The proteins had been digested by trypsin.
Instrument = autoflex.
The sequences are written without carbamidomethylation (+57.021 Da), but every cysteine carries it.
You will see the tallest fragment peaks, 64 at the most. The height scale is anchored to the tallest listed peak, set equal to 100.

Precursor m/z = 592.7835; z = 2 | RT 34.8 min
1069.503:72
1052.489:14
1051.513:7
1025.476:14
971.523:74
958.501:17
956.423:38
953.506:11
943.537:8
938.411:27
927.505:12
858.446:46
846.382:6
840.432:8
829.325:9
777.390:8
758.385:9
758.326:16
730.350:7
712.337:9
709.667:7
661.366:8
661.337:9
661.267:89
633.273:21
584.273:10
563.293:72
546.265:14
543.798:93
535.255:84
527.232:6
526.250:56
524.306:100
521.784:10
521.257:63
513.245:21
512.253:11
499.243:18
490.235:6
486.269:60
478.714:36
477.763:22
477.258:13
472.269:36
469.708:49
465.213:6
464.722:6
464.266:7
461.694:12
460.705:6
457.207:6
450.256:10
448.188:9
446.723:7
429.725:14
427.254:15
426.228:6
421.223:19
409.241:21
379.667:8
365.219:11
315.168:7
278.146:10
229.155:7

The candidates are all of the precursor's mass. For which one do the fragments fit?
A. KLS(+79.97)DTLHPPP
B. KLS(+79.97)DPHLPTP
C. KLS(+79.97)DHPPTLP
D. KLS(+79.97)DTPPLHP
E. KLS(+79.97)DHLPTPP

C fits best.

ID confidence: confident
Matched peaks:
524.306  y5
543.798  precursor-H3PO4²⁺
661.267  b5
535.255  b9²⁺
971.523  b9-H3PO4
563.293  b5-H3PO4
1069.503  b9
486.269  b9-H3PO4²⁺
526.250  b9-H2O²⁺
469.708  b8-H2O²⁺
858.446  b8-H3PO4
956.423  b8
478.714  b8²⁺
938.411  b8-H2O
633.273  a5
409.241  y4-H2O
958.501  y9-H3PO4
758.326  b6
427.254  y4
429.725  b8-H3PO4²⁺
1052.489  b9-NH3
584.273  precursor-NH3²⁺
758.385  y7-H2O
661.366  y6
379.667  b6²⁺
1051.513  b9-H2O
229.155  y2
426.228  b4-H3PO4